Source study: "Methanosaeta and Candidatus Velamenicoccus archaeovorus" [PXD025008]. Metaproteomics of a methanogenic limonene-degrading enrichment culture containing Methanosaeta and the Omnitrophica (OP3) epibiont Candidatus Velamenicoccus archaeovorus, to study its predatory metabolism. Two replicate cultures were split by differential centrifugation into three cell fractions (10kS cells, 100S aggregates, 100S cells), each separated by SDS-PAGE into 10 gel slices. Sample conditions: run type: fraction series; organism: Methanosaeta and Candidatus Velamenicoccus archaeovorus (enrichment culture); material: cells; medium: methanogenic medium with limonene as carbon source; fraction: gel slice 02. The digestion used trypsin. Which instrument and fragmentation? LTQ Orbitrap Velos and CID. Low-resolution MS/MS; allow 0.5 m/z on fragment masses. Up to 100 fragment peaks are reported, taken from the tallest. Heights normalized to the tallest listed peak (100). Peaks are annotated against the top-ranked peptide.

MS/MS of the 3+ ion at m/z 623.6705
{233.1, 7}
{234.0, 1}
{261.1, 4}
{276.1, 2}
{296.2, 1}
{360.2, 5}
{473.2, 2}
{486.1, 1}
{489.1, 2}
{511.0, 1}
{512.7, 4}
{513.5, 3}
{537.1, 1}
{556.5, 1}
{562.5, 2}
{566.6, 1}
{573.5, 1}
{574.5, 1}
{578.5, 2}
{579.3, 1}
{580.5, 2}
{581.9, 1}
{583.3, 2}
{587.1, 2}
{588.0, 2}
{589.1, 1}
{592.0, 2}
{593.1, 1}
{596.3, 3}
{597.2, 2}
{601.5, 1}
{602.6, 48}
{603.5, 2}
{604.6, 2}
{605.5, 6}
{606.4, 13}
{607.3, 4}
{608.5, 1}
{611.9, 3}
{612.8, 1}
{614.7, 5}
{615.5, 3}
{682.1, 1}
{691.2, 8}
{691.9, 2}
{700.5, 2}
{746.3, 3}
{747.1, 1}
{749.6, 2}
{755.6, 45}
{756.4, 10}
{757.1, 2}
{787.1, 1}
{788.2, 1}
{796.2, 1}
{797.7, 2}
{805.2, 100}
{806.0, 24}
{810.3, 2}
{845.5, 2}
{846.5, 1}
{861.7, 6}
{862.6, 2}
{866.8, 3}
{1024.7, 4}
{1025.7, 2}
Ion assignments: 1024.7: y9+; 691.2: y12++; 755.6: y13++; 805.2: y14++; 261.1: b2+; 360.2: b3+; 746.3: b6+; 845.5: b7+; 233.1: a2+; 846.5: b7+ 13C; 1025.7: y9+ 13C
Top hit: M[Oxidation]IVEEQVPVKPVVEEK, 99%
Calculated mass: 1867.9965 Da
Intensity explained: 48%
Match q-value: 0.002
Neutral mass: 1867.990 Da
Residues the ladder does not order: M1-I2, E5-Q6, P8-K16